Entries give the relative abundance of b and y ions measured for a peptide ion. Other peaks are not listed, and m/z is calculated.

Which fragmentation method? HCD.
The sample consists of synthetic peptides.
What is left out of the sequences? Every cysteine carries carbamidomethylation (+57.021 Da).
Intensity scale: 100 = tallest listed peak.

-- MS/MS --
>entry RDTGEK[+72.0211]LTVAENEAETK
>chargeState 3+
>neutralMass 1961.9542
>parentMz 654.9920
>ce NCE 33
147.113:26 "y1"
248.160:14 "y2"
373.183:2 "b3"
377.203:8 "y3"
380.185:20 "b6^2+"
430.204:3 "b4"
436.727:3 "b7^2+"
448.240:9 "y4"
487.251:17 "b8^2+"
559.247:20 "b5"
577.283:10 "y5"
691.326:16 "y6"
759.363:100 "b6"
820.368:25 "y7"
872.447:50 "b7"
891.405:62 "y8"
973.495:17 "b8"
990.474:27 "y9"
1072.563:8 "b9"
1091.521:17 "y10"
1143.600:3 "b10"
1204.606:5 "y11"

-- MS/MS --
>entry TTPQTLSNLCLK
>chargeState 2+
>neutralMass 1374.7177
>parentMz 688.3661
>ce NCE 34
147.113:21 "y1"
203.103:10 "b2"
260.197:12 "y2"
420.228:20 "y3"
533.312:8 "y4"
538.792:3 "y9^2+"
587.318:52 "y10^2+"
637.842:3 "y11^2+"
642.346:3 "b6"
647.354:13 "y5"
734.387:51 "y6"
847.471:28 "y7"
948.518:100 "y8"
1076.577:23 "y9"
1173.630:34 "y10"

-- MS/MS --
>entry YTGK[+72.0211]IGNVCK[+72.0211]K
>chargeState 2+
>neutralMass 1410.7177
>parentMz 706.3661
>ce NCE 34
147.113:100 "y1"
265.118:23 "b2"
347.229:43 "y2"
522.256:22 "b4"
533.255:17 "b9^2+"
777.392:14 "y6"
1065.503:24 "b9"

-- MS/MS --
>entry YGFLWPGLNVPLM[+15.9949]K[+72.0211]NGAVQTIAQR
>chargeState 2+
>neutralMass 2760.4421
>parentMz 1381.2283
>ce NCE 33
175.119:56 "y1"
221.092:17 "b2"
368.160:100 "b3"
374.215:32 "y3"
481.245:11 "b4"
487.299:13 "y4"
588.346:13 "y5"
667.324:14 "b5"
716.405:24 "y6"
764.377:15 "b6"
815.473:16 "y7"
943.532:37 "y9"
1057.575:26 "y10"
1257.691:32 "y11"
1404.726:10 "y12"
1614.863:76 "y14"

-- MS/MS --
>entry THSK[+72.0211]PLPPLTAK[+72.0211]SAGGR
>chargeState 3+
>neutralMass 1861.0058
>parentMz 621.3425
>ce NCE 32
175.119:58 "y1"
232.140:10 "y2"
239.114:38 "b2"
263.635:3 "b4^2+"
289.162:26 "y3"
312.161:74 "b5^2+"
324.177:18 "y6^2+"
326.146:17 "b3"
359.696:14 "y7^2+"
360.199:30 "y4"
368.703:45 "b6^2+"
410.220:8 "y8^2+"
417.229:98 "b7^2+"
447.231:91 "y5"
465.756:26 "b8^2+"
515.288:17 "y10^2+"
526.262:100 "b4"
563.814:82 "y11^2+"
608.340:3 "b11^2+"
623.315:14 "b5"
647.347:55 "y6"
708.398:13 "b12^2+"
718.384:56 "y7"
736.399:98 "b6"
787.433:1 "b14^2+"
819.432:84 "y8"
833.452:9 "b7"
930.504:4 "b8"
1029.569:29 "y10"
1126.621:28 "y11"
1144.636:1 "b10"

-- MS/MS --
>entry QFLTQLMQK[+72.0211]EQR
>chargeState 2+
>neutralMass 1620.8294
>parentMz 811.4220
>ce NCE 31
175.119:42 "y1"
276.134:72 "b2"
303.178:44 "y2"
389.218:49 "b3"
432.220:31 "y3"
490.266:9 "b4"
502.763:1 "y7^2+"
617.316:2 "y9^2+"
618.325:4 "b5"
632.336:42 "y4"
673.858:2 "y10^2+"
724.366:1 "b11^2+"
731.409:5 "b6"
747.393:1 "y11^2+"
760.395:56 "y5"
891.435:100 "y6"
1004.519:85 "y7"
1132.578:57 "y8"
1190.624:4 "b9"
1233.626:86 "y9"
1346.710:52 "y10"
1493.778:3 "y11"

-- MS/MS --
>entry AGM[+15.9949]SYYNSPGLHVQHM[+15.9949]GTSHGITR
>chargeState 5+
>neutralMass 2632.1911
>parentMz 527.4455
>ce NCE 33
129.066:8 "b2"
175.119:18 "y1"
276.101:13 "b3"
276.167:5 "y2"
292.169:12 "y5^2+"
335.685:6 "y6^2+"
363.133:6 "b4"
371.514:2 "y10^3+"
389.251:5 "y3"
414.720:8 "y8^2+"
446.272:35 "y4"
447.223:2 "y12^3+"
488.237:14 "y9^2+"
492.909:18 "y13^3+"
526.197:13 "b5"
530.604:6 "y14^3+"
549.611:19 "y15^3+"
556.767:16 "y10^2+"
581.962:100 "y16^3+"
583.331:8 "y5"
610.972:22 "y17^3+"
620.796:3 "y11^2+"
648.987:6 "y18^3+"
670.330:12 "y12^2+"
670.363:8 "y6"
689.260:8 "b6"
703.341:5 "y19^3+"
738.860:17 "y13^2+"
771.411:6 "y7"
795.402:2 "y14^2+"
803.303:4 "b7"
823.913:7 "y15^2+"
828.432:31 "y8"
872.439:21 "y16^2+"
915.955:6 "y17^2+"
975.468:7 "y9"
1112.527:3 "y10"
1240.585:2 "y11"

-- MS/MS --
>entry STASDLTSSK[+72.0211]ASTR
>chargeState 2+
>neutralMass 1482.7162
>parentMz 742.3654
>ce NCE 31
175.119:100 "y1"
189.087:13 "b2"
260.124:3 "b3"
347.156:11 "b4"
363.199:12 "y3"
434.236:16 "y4"
525.751:5 "b10^2+"
634.352:13 "y5"
648.326:5 "y12^2+"
676.315:1 "b7"
721.384:28 "y6"
808.416:45 "y7"
909.464:63 "y8"
1022.548:20 "y9"
1050.495:10 "b10"
1137.575:15 "y10"
1224.607:22 "y11"
1295.644:13 "y12"

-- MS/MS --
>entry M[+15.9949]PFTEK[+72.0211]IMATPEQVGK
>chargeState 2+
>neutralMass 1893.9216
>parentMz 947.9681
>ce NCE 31
147.113:34 "y1"
204.134:52 "y2"
245.095:33 "b2"
303.203:28 "y3"
392.164:27 "b3"
415.224:4 "y8^2+"
431.261:10 "y4"
493.212:14 "b4"
533.751:3 "b8^2+"
537.287:2 "y10^2+"
619.793:5 "b10^2+"
622.254:12 "b5"
637.345:4 "y11^2+"
657.357:100 "y6"
752.390:6 "y13^2+"
758.404:39 "y7"
822.370:32 "b6"
825.924:5 "y14^2+"
829.441:31 "y8"
874.450:1 "y15^2+"
935.454:19 "b7"
960.482:60 "y9"
1073.566:62 "y10"
1137.532:16 "b9"
1238.580:7 "b10"
1273.682:33 "y11"
1402.725:12 "y12"
1503.772:26 "y13"
1691.802:1 "b14"
1747.894:2 "y15"
1748.823:1 "b15"

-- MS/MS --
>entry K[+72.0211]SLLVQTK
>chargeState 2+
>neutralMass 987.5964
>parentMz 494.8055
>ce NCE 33
147.113:44 "y1"
248.160:50 "y2"
288.155:40 "b2"
371.229:2 "b6^2+"
376.219:42 "y3"
401.239:51 "b3"
475.287:62 "y4"
514.324:14 "b4"
588.372:61 "y5"
613.392:5 "b5"
701.456:87 "y6"
788.488:100 "y7"

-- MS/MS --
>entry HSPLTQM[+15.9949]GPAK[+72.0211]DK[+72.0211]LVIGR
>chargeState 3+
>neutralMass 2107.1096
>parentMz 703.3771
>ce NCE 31
175.119:100 "y1"
225.098:28 "b2"
232.140:68 "y2"
332.674:3 "b6^2+"
345.224:35 "y3"
379.250:5 "y6^2+"
406.192:6 "b7^2+"
434.703:11 "b8^2+"
435.235:13 "b4"
444.293:32 "y4"
483.229:8 "b9^2+"
518.748:2 "b10^2+"
536.822:1 "y8^2+"
557.377:36 "y5"
572.340:8 "y9^2+"
620.867:5 "y10^2+"
664.341:35 "b6"
676.319:1 "b12^2+"
757.493:12 "y6"
811.377:8 "b7"
837.448:15 "y14^2+"
868.398:14 "b8"
872.520:43 "y7"
938.995:6 "b16^2+"
942.517:13 "y16^2+"
1036.488:15 "b10"
1072.636:19 "y8"
1143.673:6 "y9"
1236.604:4 "b11"
1240.726:19 "y10"
1297.747:10 "y11"
1351.631:1 "b12"
1444.783:2 "y12"

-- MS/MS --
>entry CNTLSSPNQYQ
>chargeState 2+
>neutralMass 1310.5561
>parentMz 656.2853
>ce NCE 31
147.076:100 "y1"
275.081:31 "b2"
310.140:46 "y2"
376.129:27 "b3"
438.198:5 "y3"
489.213:13 "b4"
552.241:2 "y4"
576.245:3 "b5"
649.294:15 "y5"
663.277:5 "b6"
736.326:7 "y6"
823.358:2 "y7"
874.372:2 "b8"
936.442:2 "y8"
1002.431:3 "b9"
1165.494:1 "b10"